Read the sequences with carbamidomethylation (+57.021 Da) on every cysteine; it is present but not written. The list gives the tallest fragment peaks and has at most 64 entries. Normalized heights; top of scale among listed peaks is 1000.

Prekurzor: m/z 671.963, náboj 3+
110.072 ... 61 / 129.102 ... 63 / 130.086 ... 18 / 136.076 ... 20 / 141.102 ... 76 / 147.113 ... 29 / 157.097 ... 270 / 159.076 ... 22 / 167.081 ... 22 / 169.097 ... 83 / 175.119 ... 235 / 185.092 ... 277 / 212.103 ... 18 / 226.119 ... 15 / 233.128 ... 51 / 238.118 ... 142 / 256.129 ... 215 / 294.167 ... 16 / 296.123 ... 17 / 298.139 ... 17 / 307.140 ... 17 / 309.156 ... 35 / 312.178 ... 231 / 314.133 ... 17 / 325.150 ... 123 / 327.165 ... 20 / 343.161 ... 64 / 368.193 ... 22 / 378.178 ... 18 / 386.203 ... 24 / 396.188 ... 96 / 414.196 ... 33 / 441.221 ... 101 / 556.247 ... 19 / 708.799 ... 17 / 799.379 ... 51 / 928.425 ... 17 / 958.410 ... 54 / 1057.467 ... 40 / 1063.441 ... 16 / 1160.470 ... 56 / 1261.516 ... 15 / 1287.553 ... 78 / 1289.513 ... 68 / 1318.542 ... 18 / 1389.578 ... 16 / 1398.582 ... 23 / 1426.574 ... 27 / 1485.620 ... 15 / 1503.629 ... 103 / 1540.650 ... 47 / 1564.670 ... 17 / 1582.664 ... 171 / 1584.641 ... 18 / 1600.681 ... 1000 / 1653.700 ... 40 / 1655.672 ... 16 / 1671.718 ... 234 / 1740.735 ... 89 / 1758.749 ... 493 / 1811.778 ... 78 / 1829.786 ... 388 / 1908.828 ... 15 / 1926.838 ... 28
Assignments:
m/z 175.12: y1
m/z 312.18: y2
m/z 441.22: y3
m/z 556.25: y4
m/z 799.38: y6
m/z 928.43: y7
m/z 1057.47: y8
m/z 1287.55: y10
m/z 708.80: y11(2+)
m/z 1503.63: y12
m/z 1600.68: y13
m/z 1671.72: y14
m/z 1758.75: y15
m/z 1829.79: y16
m/z 1926.84: y17
m/z 185.09: b2
m/z 256.13: b3
m/z 343.16: b4
m/z 414.20: b5
m/z 294.17: y2-H2O
m/z 1398.58: y11-H2O
m/z 1485.62: y12-H2O
m/z 1582.66: y13-H2O
m/z 1653.70: y14-H2O
m/z 1740.74: y15-H2O
m/z 1811.78: y16-H2O
m/z 1908.83: y17-H2O
m/z 167.08: b2-H2O
m/z 238.12: b3-H2O
m/z 325.15: b4-H2O
m/z 396.19: b5-H2O
m/z 157.10: a2
m/z 386.20: a5
m/z 141.10: internal-PA-CO
m/z 159.08: internal-AS
m/z 169.10: internal-PA
m/z 296.12: internal-PSE-H2O
m/z 314.13: internal-PSE
m/z 327.17: internal-PASA
m/z 110.07: H immonium
Proposed sequence: SPASAPSETEEESRDEHR
Probability correct: 0.99
PTMs: none
Molecular formula: C79H124N26O36
Theoretical neutral mass: 2012.8672 Da
Measured neutral mass: 2012.867 Da
Termini: one end was not made by the enzyme
Order not fixed by the main ion series: T9-E10, S13-R14

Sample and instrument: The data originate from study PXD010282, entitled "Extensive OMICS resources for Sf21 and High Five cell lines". The study covers Spodoptera frugiperda and Trichoplusia ni. Experimental condition: strain: Sf21; material: cells; extract: tryptic peptides, high pH reversed-phase prefractionated; method: MaxQuant Andromeda peak list, HCD FTMS. Protease for the digest: trypsin. Note that fragments of known charge are reported as if singly charged.